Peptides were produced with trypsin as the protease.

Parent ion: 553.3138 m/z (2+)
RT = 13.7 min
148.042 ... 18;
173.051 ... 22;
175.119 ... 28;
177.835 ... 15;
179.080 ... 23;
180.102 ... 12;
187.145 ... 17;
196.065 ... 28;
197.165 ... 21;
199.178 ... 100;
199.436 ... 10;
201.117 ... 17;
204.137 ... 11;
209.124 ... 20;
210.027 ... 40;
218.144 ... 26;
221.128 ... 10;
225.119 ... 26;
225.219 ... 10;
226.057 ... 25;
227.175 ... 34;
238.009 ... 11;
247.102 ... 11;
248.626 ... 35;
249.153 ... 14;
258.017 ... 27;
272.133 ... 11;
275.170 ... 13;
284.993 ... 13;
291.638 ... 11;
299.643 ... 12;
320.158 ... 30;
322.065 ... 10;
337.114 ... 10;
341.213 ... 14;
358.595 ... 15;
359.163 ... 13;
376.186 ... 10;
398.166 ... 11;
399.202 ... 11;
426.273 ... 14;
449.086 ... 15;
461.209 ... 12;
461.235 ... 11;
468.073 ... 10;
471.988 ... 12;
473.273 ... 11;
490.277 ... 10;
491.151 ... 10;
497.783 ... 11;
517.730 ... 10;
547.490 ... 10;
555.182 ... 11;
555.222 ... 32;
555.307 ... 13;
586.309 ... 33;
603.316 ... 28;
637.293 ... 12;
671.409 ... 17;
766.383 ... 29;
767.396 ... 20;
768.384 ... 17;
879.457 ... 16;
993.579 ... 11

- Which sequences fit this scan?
  LLIYQVSNR (prob. 0.99)

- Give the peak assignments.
  y1+ (175.119) | a2+ (199.178) | b2+ (227.175) | y2-NH3+ (272.133) | y3-NH3+ (359.163) | y3+ (376.186) | y5-NH3+ (586.309) | y5+ (603.316) | y6+ (766.383) | y6+ M+1 (767.396) | y7+ (879.457)

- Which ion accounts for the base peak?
  The peak at m/z 199.178 is a2+: the first 2 residues (LL), charge 1+, minus CO.

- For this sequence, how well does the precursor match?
  The error is -14.5 ppm relative to the theoretical m/z of 553.3218.